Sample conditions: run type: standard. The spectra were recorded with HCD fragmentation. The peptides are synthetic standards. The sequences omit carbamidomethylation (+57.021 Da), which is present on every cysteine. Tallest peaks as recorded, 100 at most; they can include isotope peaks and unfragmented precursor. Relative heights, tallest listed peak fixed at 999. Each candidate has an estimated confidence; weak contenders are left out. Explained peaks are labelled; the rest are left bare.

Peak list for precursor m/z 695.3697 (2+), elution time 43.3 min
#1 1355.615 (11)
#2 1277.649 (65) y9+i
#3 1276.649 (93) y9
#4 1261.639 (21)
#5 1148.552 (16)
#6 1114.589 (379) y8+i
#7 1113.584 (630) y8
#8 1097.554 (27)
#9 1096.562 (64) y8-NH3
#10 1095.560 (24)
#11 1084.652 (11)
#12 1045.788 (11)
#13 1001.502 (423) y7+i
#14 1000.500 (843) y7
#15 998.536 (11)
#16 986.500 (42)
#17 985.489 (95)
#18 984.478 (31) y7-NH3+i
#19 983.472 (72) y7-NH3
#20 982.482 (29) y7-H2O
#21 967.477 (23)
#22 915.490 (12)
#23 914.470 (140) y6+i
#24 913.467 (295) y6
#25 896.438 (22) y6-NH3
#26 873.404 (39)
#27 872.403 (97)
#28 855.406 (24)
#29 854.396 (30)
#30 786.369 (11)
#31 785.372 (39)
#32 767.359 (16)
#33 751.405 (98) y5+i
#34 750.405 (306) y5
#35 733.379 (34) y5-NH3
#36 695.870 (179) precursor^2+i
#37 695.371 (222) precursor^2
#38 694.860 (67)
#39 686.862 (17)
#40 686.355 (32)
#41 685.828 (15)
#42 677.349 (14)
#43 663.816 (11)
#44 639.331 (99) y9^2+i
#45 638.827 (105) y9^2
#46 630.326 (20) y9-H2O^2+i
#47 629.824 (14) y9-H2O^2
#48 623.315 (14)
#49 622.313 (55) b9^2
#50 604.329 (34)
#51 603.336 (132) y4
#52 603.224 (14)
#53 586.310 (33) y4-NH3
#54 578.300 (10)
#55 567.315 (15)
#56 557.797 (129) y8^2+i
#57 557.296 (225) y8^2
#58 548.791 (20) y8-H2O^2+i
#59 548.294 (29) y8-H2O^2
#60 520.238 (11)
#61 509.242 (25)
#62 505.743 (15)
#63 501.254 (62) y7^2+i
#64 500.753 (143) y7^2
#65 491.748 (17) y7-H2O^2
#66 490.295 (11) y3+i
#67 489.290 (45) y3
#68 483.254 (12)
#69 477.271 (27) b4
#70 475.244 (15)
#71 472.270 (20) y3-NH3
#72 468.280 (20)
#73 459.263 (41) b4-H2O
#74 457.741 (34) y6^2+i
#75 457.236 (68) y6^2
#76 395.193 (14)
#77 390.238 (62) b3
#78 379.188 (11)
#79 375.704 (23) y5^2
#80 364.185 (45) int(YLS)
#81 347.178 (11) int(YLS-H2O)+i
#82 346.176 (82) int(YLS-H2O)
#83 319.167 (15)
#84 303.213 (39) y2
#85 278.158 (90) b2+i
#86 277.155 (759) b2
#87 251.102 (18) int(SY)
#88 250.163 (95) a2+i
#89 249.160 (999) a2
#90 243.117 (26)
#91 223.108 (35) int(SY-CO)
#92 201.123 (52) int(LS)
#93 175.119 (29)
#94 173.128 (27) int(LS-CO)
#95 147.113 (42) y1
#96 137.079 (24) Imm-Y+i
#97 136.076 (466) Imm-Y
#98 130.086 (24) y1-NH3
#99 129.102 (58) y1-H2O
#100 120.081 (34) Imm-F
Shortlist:
#1 LYLSYFNWRK | firm
Elemental formula: C69H96N16O15
Calculated monoisotopic mass: 1388.7241 Da
Intensity explained: 89%
Bonds covered: 9 of 9
Observed mass: 1388.725 Da